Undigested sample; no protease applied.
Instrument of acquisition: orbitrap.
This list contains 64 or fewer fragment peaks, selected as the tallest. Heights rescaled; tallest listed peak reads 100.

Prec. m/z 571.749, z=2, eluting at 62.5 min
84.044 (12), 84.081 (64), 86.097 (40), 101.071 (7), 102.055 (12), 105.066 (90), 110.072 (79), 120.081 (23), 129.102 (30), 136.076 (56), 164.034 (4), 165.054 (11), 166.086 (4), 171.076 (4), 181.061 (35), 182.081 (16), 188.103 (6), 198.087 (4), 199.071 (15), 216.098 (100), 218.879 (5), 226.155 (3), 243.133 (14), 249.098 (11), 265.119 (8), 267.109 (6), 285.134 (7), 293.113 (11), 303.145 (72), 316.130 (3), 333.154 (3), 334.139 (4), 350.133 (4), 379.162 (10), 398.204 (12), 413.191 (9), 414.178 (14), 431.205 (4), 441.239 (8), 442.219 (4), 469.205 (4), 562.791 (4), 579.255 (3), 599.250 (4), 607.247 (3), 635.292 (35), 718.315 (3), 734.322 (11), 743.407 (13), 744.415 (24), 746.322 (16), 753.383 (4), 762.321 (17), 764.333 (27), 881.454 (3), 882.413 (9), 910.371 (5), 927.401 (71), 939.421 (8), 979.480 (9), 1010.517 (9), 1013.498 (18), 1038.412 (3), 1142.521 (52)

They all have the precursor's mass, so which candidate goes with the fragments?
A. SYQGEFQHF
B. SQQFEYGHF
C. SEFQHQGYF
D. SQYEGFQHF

Result: D, SQYEGFQHF. Matches among the b and y ions: 5 for A, 4 for B, 2 for C and 8 for D.

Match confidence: very high, 99%
Fragment assignments: immonium E-H2O 84.044; immonium Q 101.071; immonium E 102.055; immonium H 110.072; immonium F 120.081; immonium Y 136.076; y1 166.086; a2 188.103; b2-H2O 198.087; b2-NH3 199.071; b2 216.098; int(YE-CO) 265.119; y2-H2O 285.134; int(YE) 293.113; y2 303.145; int(EGF-H2O) 316.130; int(GFQ) 333.154; int(EGF) 334.139; int(YEG) 350.133; b3 379.162; y3-H2O 413.191; y3-NH3 414.178; y3 431.205; y5 635.292; y6-H2O 746.322; y6 764.333; y7-NH3 910.371; y7 927.401